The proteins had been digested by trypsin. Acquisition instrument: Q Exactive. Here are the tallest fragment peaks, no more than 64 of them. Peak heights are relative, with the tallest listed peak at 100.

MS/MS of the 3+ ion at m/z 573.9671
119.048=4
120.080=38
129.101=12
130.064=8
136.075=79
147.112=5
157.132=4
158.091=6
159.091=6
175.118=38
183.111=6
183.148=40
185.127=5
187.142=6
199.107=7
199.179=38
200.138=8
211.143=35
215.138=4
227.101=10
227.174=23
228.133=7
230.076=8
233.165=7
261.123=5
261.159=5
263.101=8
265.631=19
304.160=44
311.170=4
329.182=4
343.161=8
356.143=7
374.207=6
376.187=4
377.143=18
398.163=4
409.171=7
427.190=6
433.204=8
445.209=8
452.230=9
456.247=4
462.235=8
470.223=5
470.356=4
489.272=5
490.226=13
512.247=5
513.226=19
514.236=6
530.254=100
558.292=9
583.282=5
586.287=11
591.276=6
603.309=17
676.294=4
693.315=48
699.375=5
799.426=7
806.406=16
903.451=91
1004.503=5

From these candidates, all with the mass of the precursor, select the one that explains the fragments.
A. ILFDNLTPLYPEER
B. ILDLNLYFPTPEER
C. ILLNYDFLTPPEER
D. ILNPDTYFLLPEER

Candidate A.

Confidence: almost certain
Annotated peaks: [(530.254, "y4"), (903.451, "y7"), (136.075, "imm(Y)"), (693.315, "y5"), (304.160, "y2"), (183.148, "PL-CO internal"), (175.118, "y1"), (199.179, "a2"), (120.080, "imm(F)"), (211.143, "PL internal"), (227.174, "b2"), (513.226, "y4-NH3"), (265.631, "y4²⁺"), (377.143, "FDN internal"), (603.309, "b5"), (806.406, "y6"), (490.226, "LFDN internal"), (586.287, "b5-NH3"), (227.101, "PE internal"), (452.230, "y7²⁺"), (230.076, "DN internal"), (263.101, "FD internal"), (433.204, "y3"), (200.138, "NL-CO internal"), (343.161, "DNL internal"), (228.133, "NL internal"), (356.143, "PEE internal"), (233.165, "LF-CO internal"), (199.107, "TP internal"), (799.426, "b7-H2O"), (374.207, "PLY internal"), (158.091, "y1-NH3"), (187.142, "LT-CO internal"), (489.272, "b4"), (261.123, "YP internal"), (512.247, "y4-H2O"), (1004.503, "y8"), (261.159, "LF internal"), (676.294, "y5-NH3"), (376.187, "LFD internal"), (329.182, "NLT internal"), (311.170, "NLT-H2O internal"), (215.138, "LT internal")]